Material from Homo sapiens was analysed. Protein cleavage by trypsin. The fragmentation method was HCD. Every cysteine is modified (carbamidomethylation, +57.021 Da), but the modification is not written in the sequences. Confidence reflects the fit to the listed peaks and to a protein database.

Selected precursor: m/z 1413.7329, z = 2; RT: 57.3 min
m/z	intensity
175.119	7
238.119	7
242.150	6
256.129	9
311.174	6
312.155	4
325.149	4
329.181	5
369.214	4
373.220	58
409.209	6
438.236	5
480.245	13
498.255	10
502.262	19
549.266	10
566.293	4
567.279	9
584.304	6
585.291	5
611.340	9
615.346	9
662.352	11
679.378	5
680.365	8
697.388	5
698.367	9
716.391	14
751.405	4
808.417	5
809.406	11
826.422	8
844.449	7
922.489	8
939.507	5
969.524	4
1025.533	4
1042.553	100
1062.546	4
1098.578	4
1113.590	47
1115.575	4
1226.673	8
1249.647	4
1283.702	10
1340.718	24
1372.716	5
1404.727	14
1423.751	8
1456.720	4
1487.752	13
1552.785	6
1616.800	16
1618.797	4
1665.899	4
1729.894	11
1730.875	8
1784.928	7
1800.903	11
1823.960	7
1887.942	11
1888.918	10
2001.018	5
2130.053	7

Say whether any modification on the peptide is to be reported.
Reportable modification: yes; oxidation on M14.

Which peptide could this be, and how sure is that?
QISPASIELSALEM(ox)GGLAPTQTLEPTR
P(correct): 99%

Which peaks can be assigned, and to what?
175.119	y1
373.220	y3
502.262	y4
615.346	y5
716.391	y6
844.449	y7
1042.553	y9
1113.590	y10
1226.673	y11
1283.702	y12
1340.718	y13
1487.752	y14
1616.800	y15
1729.894	y16
1800.903	y17
1887.942	y18
2001.018	y19
2130.053	y20
1249.647	y24^2
242.150	b2
329.181	b3
584.304	b6
697.388	b7
826.422	b8
939.507	b9
1784.928	b18
1025.533	y9-NH3
662.352	y13-NH3^2
1423.751	y14-CH4SO
1823.960	y18-CH4SO
311.174	b3-H2O
312.155	b3-NH3
409.209	b4-NH3
480.245	b5-NH3
566.293	b6-H2O
567.279	b6-NH3
679.378	b7-H2O
680.365	b7-NH3
808.417	b8-H2O
809.406	b8-NH3
922.489	b9-NH3
1404.727	precursor-H2O^2
238.119	internal SPA-H2O
256.129	internal SPA
369.214	internal ISPA
498.255	internal PASIE
611.340	internal PASIEL

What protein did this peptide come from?
Glutamate receptor ionotropic, delta-1 (GRID1, Q9ULK0), residues 892 to 918.

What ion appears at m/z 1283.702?
m/z 1283.702 is y12: the last 12 residues (GLAPTQTLEPTR), charge 1+.

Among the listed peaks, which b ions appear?
b2, b3, b6, b7, b8, b9 and b18.